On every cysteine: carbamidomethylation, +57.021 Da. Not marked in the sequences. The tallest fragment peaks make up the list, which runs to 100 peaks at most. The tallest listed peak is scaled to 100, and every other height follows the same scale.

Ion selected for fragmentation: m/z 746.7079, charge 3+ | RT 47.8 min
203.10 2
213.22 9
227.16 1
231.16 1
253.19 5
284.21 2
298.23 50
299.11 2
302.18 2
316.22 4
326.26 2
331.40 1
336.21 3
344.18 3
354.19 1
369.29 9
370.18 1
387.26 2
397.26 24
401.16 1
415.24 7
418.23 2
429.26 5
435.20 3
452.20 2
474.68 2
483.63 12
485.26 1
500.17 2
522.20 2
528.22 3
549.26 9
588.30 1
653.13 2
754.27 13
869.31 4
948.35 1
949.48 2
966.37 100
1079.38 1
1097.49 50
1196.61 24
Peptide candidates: {"FPGGETLTYGLDQDGVGISPSK": "90%"}
Modifications: none
Cleavages seen: 2 of 21
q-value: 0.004
Protein: ABC transporter guanosine-binding protein NupN (nupN, O05252)
Location: 301-322
Taxon: Bacillus subtilis
What each peak is: b_3-H2O (284.21), y_7²⁺ (344.18), b_9²⁺ (483.63), b_9 (966.37)

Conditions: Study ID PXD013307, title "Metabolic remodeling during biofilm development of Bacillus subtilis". The analysed material came from Bacillus subtilis subsp. subtilis NCIB 3610 = ATCC 6051 = DSM 10. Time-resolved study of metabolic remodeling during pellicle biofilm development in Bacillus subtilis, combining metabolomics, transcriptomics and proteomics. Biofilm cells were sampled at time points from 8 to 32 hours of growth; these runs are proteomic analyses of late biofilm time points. Experimental condition: strain: NCIB 3610; material: pellicle biofilm cells; time: 32 h. The digesting enzyme was trypsin. Fragmentation was carried out by HCD. The fragment scans are low resolution (about ±0.5 m/z).